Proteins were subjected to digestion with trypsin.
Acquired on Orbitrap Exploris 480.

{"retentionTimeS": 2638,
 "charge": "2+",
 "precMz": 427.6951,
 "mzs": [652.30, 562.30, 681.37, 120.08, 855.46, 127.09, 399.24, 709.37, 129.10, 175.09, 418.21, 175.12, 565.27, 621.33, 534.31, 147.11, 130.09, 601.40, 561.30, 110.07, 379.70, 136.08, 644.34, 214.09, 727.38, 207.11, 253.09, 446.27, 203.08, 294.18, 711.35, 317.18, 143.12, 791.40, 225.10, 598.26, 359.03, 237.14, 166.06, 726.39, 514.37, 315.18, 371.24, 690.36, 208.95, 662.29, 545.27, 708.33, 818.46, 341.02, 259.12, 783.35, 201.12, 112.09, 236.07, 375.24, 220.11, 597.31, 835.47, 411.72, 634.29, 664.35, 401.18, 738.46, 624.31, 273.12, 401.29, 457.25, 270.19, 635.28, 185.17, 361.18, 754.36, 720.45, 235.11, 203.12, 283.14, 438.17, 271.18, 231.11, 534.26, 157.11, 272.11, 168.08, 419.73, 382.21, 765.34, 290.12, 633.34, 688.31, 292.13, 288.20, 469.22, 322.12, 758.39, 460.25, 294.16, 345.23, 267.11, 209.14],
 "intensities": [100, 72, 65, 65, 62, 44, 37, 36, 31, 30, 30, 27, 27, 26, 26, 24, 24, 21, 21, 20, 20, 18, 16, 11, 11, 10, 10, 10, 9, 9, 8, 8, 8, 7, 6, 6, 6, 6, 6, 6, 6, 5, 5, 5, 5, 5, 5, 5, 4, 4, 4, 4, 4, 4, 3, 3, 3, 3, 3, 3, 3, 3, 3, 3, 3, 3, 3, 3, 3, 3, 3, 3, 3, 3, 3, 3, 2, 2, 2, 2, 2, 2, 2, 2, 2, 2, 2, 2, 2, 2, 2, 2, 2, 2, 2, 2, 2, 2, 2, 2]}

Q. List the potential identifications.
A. AMSFGADR
Confidence in the match: confident, 99%

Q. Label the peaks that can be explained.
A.
  112.09 imm R-17
  120.08 imm F
  157.11 y1-18
  175.09 a2
  175.12 y1
  203.08 b2
  272.11 b3-18
  273.12 y2-17
  283.14 y5^2
  290.12 b3
  292.13 SFG internal
  361.18 y3
  401.18 y4-17
  418.21 y4
  565.27 y5
  634.29 y6-18
  635.28 y6-17
  652.30 y6
  765.34 y7-18
  783.35 y7